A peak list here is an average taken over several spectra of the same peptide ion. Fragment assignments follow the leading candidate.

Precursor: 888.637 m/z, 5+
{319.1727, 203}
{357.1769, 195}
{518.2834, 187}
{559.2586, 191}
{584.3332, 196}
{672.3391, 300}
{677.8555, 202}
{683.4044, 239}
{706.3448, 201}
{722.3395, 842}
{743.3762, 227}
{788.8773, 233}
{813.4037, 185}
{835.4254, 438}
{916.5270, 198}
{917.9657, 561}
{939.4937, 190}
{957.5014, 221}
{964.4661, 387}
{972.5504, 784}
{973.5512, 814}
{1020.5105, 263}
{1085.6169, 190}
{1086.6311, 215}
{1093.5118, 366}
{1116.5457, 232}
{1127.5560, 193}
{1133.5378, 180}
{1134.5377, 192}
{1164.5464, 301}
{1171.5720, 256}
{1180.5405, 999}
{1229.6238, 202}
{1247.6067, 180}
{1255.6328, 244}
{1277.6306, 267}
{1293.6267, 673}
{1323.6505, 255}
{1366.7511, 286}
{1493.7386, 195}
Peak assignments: 584.3332 is b6, 683.4044 is b7, 917.9657 is y15(2+), 1093.5118 is b22(2+), 1127.5560 is y20(2+), 1229.6238 is b26(2+), 1323.6505 is y10, 1493.7386 is y12
Rank 1: GDKLAVVSTAN[+0.9840]QDSPLMGEAISGASGFPIMGLDVWEHAYYLK (0.60)

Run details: Origin (species): Escherichia coli. MS2 fragmentation method: HCD.